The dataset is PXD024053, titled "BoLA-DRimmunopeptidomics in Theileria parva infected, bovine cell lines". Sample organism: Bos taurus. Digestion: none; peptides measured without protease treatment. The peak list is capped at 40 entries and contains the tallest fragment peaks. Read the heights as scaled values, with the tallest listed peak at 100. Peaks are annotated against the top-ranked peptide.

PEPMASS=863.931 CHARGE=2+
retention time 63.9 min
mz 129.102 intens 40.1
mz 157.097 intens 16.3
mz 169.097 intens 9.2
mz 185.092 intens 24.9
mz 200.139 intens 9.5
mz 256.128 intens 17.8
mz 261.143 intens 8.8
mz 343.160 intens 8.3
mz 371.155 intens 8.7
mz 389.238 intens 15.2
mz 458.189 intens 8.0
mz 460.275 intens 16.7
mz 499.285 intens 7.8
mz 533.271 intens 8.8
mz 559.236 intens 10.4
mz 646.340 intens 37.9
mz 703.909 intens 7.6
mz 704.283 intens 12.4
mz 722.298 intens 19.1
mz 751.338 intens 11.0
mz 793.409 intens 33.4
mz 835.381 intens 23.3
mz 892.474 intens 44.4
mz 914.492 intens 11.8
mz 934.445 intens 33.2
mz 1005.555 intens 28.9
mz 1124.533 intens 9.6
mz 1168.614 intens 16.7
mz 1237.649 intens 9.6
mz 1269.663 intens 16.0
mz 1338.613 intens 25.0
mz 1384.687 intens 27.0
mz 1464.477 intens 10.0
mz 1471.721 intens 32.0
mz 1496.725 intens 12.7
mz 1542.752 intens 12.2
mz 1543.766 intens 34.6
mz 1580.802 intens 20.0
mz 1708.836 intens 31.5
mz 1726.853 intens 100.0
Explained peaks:
y2	261.14
y3	389.24
y4	460.28
y6	646.34
y7	793.41
y8	892.47
y9	1005.56
y10	1168.61
y11	1269.66
y12	1384.69
y13	1471.72
y14	1542.75
b2	185.09
b3	256.13
b4	343.16
b5	458.19
b6	559.24
b7	722.30
b8	835.38
b9	934.45
b13	1338.61
b7-H2O	704.28
a2	157.10
precursor	1726.85
int(PA)	169.10
int(AK)	200.14
int(PASD)	371.16
Peptide matches: {"SPASDTYIVFGEAKIE": "high, 99%"}
Molecular formula: C78H119N17O27 | Monoisotopic mass: 1725.8461 Da | Share of listed intensity explained: 74% | Bond coverage: 12 of 15 | Species: Bos taurus